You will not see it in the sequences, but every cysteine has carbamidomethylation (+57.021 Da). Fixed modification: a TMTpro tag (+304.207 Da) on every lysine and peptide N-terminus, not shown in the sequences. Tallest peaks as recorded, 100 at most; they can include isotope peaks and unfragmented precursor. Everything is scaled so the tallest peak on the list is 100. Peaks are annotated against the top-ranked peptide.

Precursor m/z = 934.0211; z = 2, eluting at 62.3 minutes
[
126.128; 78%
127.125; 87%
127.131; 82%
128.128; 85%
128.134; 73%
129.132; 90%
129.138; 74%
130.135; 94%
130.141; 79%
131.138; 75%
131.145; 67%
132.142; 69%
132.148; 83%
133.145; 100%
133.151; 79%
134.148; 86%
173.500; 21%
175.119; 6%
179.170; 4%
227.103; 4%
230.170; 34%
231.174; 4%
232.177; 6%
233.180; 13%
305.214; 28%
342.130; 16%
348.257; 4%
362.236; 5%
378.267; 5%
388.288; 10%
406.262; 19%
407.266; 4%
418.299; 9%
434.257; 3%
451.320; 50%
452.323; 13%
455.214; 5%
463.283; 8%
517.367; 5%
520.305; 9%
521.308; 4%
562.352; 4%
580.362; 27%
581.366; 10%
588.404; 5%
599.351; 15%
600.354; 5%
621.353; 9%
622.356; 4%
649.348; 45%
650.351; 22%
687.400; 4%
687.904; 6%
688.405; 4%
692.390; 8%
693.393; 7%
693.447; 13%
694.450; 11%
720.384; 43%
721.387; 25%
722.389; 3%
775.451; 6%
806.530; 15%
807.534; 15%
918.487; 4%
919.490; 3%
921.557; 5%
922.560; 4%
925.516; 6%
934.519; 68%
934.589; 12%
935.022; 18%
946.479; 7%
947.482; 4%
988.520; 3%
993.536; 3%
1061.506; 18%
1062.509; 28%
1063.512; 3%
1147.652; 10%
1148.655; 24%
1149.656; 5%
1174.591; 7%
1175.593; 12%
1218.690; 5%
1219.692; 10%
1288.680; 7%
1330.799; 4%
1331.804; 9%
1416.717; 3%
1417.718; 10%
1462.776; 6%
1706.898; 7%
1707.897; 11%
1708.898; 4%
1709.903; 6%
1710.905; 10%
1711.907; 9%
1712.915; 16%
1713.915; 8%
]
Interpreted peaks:
* 451.32 = y1+
* 580.36 = y2+
* 693.45 = y3+
* 806.53 = y4+
* 921.56 = y5+
* 1147.65 = y7+
* 1218.69 = y8+
* 406.26 = b1+
* 463.28 = b2+
* 520.31 = b3+
* 649.35 = b4+
* 720.38 = b5+
* 946.48 = b7+
* 1061.51 = b8+
* 1174.59 = b9+
* 1416.72 = b11+
* 562.35 = y2-H2O+
* 378.27 = a1+
* 621.35 = a4+
* 692.39 = a5+
* 918.49 = a7+
* 342.13 = PED internal
* 455.21 = PEDL internal
* 305.21 = tag ion
* 126.13 = reporter
* 127.13 = reporter
* 127.13 = reporter
* 128.13 = reporter
* 128.13 = reporter
* 129.13 = reporter
* 129.14 = reporter
* 130.14 = reporter
* 130.14 = reporter
* 131.14 = reporter
* 131.15 = reporter
* 132.14 = reporter
* 132.15 = reporter
* 133.15 = reporter
* 133.15 = reporter
* 134.15 = reporter
* 407.27 = b1+ isotope
* 452.32 = y1+ isotope
* 521.31 = b3+ isotope
* 581.37 = y2+ isotope
* 622.36 = a4+ isotope
* 650.35 = b4+ isotope
* 694.45 = y3+ isotope
* 721.39 = b5+ isotope
* 722.39 = b5+ 2nd isotope
* 807.53 = y4+ isotope
* 919.49 = a7+ isotope
* 922.56 = y5+ isotope
* 947.48 = b7+ isotope
Leading candidate: TGGEAPEDLLEK [99%]
PTMs: only the fixed ones; Formula: C69[13C]14H137N15[15N]4O28; Matched intensity: 79%; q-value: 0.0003; Source protein: Thimet oligopeptidase (Thop1, P24155); Protein's organism: Rattus norvegicus; Observed mass: 1866.028 Da

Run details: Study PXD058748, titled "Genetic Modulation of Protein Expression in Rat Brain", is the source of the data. The specimen is from Rattus norvegicus. Experimental condition: material: whole brain. The digestion used trypsin. Fragment spectra were generated by HCD and measured on Orbitrap Fusion.